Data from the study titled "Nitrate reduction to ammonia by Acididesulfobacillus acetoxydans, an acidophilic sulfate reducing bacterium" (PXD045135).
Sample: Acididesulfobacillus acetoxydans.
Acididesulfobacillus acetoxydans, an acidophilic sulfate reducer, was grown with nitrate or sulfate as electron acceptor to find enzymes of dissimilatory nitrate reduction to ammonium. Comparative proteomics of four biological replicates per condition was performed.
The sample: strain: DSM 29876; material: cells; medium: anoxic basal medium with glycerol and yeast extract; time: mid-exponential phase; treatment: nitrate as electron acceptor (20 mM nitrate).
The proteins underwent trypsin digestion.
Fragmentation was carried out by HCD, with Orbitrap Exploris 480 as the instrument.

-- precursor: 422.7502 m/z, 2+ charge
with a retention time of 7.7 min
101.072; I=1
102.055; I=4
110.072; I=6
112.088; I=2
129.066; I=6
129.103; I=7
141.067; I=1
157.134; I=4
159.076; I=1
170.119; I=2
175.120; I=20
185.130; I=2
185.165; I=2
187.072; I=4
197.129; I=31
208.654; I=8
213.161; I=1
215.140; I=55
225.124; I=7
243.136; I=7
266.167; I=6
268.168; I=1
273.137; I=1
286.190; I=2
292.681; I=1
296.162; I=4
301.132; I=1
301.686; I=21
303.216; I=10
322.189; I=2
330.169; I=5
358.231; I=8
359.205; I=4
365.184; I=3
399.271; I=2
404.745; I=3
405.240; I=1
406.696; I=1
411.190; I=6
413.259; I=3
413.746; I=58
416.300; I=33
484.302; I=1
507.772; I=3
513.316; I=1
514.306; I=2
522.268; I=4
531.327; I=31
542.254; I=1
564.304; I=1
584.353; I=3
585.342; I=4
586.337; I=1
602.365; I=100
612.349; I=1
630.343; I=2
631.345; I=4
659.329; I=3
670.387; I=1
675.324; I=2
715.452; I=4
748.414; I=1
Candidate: EIADLKR
Confidence: 99%
PTMs: none; Elemental formula: C36H65N11O12; Share of listed intensity explained: 77%; Bonds covered: 6 of 6; Protein match: Quinolinate synthase (nadA, A0A8S0X3A6); Order not shown by the fragments: none
What each peak is:
101.072; I=1 "unknown"
102.055; I=4 "a1"
110.072; I=6 "unknown"
112.088; I=2 "imm(R-NH3)"
129.066; I=6 "unknown"
129.103; I=7 "unknown"
141.067; I=1 "unknown"
157.134; I=4 "unknown"
159.076; I=1 "AD-CO internal"
170.119; I=2 "unknown"
175.120; I=20 "y1"
185.130; I=2 "unknown"
185.165; I=2 "unknown"
187.072; I=4 "AD internal"
197.129; I=31 "unknown"
208.654; I=8 "unknown"
213.161; I=1 "unknown"
215.140; I=55 "a2"
225.124; I=7 "b2-H2O"
243.136; I=7 "b2"
266.167; I=6 "y4^2+"
268.168; I=1 "unknown"
273.137; I=1 "unknown"
286.190; I=2 "y2-NH3"
292.681; I=1 "y5-H2O^2+"
296.162; I=4 "b3-H2O"
301.132; I=1 "unknown"
301.686; I=21 "y5^2+"
303.216; I=10 "y2"
322.189; I=2 "unknown"
330.169; I=5 "unknown"
358.231; I=8 "y6^2+"
359.205; I=4 "unknown"
365.184; I=3 "unknown"
399.271; I=2 "y3-NH3"
404.745; I=3 "unknown"
405.240; I=1 "unknown"
406.696; I=1 "unknown"
411.190; I=6 "b4-H2O"
413.259; I=3 "unknown"
413.746; I=58 "precursor-H2O^2+"
416.300; I=33 "y3"
484.302; I=1 "unknown"
507.772; I=3 "unknown"
513.316; I=1 "y4-H2O"
514.306; I=2 "y4-NH3"
522.268; I=4 "unknown"
531.327; I=31 "y4"
542.254; I=1 "unknown"
564.304; I=1 "unknown"
584.353; I=3 "y5-H2O"
585.342; I=4 "y5-NH3"
586.337; I=1 "unknown"
602.365; I=100 "y5"
612.349; I=1 "unknown"
630.343; I=2 "unknown"
631.345; I=4 "unknown"
659.329; I=3 "unknown"
670.387; I=1 "b6"
675.324; I=2 "unknown"
715.452; I=4 "y6"
748.414; I=1 "unknown"
Probable second peptide in the scan: AIHYPSR/2 at m/z 422.23, with b2 185.130, b3 322.189, y3 359.205, y4 522.268, y5 659.329